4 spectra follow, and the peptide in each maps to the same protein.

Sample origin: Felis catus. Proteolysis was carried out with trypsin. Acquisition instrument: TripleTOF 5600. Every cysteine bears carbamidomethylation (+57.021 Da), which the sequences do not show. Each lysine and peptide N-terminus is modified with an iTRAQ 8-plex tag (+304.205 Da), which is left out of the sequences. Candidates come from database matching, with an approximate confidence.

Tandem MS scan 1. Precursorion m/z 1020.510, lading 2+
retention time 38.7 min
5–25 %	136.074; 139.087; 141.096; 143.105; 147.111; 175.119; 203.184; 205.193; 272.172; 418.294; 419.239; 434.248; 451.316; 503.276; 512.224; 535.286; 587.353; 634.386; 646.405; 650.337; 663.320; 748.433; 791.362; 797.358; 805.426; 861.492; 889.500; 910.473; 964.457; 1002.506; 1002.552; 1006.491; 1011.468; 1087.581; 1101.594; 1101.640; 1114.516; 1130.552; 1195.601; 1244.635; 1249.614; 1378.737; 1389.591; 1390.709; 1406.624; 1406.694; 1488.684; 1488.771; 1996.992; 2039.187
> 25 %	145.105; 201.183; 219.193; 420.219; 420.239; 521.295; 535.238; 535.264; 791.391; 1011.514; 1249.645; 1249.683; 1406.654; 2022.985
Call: DDQQPEIIFGSSFPR (confidence 0.99)
Interpreted peaks:
- y1, 175.119
- y2, 272.172
- y3, 419.239
- y6, 650.337
- y8, 910.473
- y11, 1249.645
- b1, 420.239
- b2, 535.264
- b3, 663.320
- b4, 791.391
- b7, 1130.552
- b9, 1390.709
- y9-H2O++, 503.276
- y13-NH3, 1488.771
- parent-H2O++, 1011.514

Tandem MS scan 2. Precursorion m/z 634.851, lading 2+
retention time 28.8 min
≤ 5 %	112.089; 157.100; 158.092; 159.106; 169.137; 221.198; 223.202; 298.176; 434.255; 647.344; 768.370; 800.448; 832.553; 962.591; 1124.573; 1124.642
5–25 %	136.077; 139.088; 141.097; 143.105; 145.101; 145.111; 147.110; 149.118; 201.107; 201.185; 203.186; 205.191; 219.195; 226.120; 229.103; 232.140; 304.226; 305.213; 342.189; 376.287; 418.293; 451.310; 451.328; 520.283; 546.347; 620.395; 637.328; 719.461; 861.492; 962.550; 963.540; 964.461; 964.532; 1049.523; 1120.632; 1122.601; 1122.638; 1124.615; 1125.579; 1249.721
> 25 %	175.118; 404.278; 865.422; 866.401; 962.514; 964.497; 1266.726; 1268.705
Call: VPMIYEGR (confidence 0.99)
Interpreted peaks:
- y1, 175.118
- y2, 232.140
- y5, 637.328
- y6, 768.370
- y7, 865.422
- b1, 404.278
- y1-NH3, 158.092
- a1, 376.287
- immonium Y, 136.077
- cleaved tag, 305.213

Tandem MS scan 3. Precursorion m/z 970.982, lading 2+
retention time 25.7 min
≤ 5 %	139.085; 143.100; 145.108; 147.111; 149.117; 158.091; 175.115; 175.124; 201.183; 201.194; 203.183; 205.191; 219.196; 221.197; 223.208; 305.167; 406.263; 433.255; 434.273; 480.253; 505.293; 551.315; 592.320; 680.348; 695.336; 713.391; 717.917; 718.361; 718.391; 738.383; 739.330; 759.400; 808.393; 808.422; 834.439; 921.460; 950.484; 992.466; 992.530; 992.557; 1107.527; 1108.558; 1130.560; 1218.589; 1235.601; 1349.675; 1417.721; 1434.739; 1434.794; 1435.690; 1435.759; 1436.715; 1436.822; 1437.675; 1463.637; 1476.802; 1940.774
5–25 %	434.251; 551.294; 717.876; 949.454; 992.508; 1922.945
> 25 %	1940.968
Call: EASNQDALQEAGTFR (confidence 0.99)
Interpreted peaks:
- y4, 480.253
- y5, 551.294
- y6, 680.348
- y7, 808.393
- y9, 992.508
- y10, 1107.527
- y11, 1235.601
- b1, 434.251
- b2, 505.293
- b3, 592.320
- b5, 834.439
- b6, 949.454
- y1-NH3, 158.091
- y2-NH3, 305.167
- y11-NH3, 1218.589
- a1, 406.263
- a6, 921.460
- parent, 1940.968

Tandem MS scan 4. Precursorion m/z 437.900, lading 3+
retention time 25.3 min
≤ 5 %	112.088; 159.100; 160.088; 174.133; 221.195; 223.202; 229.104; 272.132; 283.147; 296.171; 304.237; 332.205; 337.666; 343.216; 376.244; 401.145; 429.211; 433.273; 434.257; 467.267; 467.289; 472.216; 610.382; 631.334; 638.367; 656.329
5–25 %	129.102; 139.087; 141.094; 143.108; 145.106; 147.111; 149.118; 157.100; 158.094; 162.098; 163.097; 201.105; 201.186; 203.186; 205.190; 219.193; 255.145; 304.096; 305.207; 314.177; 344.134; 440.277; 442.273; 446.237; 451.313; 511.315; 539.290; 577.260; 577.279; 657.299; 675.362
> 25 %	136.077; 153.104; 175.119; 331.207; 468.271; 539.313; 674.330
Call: YAVPMDGVR (confidence 0.90)
Interpreted peaks:
- y1, 175.119
- y3, 331.207
- y4, 446.237
- y5, 577.279
- y6, 674.330
- y6++, 337.666
- b1, 468.271
- b2, 539.313
- y1-NH3, 158.094
- y3-NH3, 314.177
- y4-NH3, 429.211
- y6-H2O, 656.329
- y6-NH3, 657.299
- a1, 440.277
- a2, 511.315
- a3, 610.382
- int(MDG), 304.096
- immonium R-NH3, 112.088
- immonium Y, 136.077
- y1-NH3 isotope, 159.100

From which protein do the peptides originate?
Ring finger protein 213 (RNF213, A0ABI7Z923).